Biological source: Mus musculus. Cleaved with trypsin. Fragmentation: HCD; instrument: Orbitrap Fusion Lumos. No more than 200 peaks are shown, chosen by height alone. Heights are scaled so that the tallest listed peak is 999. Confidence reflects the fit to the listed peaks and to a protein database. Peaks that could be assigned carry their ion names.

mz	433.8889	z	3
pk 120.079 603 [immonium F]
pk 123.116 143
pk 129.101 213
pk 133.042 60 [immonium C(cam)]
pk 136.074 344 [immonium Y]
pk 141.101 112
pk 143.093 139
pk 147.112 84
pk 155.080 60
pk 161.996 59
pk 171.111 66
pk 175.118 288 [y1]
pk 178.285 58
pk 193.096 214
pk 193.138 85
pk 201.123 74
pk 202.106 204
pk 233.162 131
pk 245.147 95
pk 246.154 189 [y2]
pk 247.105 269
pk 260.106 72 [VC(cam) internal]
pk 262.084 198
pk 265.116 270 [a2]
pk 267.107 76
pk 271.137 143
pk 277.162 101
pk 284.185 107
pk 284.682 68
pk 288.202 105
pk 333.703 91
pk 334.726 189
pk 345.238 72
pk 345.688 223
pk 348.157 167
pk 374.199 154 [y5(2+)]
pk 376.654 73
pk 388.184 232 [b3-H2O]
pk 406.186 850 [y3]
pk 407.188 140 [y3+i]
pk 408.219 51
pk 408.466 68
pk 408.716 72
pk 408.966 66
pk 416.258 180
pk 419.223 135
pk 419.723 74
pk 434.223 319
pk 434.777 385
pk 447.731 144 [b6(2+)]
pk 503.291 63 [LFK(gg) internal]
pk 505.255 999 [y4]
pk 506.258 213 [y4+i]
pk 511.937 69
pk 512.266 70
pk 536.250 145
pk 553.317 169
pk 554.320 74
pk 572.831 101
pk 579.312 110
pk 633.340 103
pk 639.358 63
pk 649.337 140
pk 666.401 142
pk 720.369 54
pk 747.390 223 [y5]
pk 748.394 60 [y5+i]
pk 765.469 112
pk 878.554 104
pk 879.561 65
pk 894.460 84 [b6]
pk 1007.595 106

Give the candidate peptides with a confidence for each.
1. EYLFK(gg)VC(cam)AR - 99%
Probably mixed in: TPGAMEHELVLHQLR (4+, m/z 433.48): y2 (288.202), y3 (416.258), y4 (553.317), y5 (666.401), y6 (765.469), y7 (878.554), y8 (1007.595)